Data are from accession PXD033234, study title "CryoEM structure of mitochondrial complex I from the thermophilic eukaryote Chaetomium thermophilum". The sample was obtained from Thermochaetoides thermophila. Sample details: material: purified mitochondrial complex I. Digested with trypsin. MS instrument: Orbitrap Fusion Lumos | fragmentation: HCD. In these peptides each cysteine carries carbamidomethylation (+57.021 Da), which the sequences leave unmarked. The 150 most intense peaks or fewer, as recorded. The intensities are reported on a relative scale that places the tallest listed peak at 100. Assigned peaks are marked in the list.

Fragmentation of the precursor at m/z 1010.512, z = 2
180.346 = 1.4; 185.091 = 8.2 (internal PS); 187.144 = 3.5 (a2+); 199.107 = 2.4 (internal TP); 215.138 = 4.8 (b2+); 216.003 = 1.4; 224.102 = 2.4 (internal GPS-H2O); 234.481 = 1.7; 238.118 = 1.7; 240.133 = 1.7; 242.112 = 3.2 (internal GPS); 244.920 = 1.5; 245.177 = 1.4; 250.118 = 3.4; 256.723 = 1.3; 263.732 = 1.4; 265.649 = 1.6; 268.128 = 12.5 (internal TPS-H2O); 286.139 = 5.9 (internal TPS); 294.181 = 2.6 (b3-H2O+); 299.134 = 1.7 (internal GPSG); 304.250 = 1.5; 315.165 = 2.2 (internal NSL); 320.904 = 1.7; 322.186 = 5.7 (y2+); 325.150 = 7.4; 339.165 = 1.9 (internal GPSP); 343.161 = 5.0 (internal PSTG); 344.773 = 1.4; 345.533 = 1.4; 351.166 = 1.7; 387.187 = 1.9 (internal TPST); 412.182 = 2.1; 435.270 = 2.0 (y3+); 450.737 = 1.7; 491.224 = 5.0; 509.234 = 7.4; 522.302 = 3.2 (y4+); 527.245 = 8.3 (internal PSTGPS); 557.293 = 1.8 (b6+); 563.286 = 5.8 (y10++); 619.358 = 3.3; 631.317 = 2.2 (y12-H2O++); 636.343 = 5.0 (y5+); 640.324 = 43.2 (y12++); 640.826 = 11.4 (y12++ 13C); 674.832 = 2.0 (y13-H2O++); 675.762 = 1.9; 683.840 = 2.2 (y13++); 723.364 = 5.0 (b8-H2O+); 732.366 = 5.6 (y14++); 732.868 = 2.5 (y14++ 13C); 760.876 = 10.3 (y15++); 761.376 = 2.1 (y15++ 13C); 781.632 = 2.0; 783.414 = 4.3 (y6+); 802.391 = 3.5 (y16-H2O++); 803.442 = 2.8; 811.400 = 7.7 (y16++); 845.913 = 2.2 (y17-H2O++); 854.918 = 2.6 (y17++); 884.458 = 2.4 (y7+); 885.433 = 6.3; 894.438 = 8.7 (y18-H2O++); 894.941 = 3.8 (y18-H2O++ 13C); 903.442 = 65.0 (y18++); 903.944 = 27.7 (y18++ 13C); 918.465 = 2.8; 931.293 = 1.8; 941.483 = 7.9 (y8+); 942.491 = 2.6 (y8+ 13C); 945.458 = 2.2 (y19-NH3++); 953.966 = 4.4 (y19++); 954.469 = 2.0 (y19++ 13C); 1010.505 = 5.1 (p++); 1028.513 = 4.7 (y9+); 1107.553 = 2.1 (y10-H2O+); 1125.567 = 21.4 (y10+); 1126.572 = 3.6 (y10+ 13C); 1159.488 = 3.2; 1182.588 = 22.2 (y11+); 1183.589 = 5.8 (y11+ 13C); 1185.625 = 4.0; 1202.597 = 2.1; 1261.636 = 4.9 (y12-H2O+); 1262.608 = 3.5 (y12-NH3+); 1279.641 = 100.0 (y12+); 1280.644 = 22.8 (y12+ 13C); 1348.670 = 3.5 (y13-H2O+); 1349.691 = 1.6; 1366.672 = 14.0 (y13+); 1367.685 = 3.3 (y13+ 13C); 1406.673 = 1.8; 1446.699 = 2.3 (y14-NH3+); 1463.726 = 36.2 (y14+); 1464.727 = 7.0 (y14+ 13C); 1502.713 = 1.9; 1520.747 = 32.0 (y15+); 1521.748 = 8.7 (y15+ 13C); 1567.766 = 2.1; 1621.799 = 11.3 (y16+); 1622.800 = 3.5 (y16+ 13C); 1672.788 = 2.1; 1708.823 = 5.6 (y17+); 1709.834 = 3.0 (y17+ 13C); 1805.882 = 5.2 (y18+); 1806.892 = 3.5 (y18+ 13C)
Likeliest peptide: ITPSTGPSPGPSGTFNSLFR
Conf.: 99%
Next best: n/a
Theoretical neutral mass: 2019.0062 Da | Explained intensity: 88% | Bonds covered: 18 of 19 | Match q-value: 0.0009 | Observed mass: 2019.009 Da | Cleavage: one end was not made by the enzyme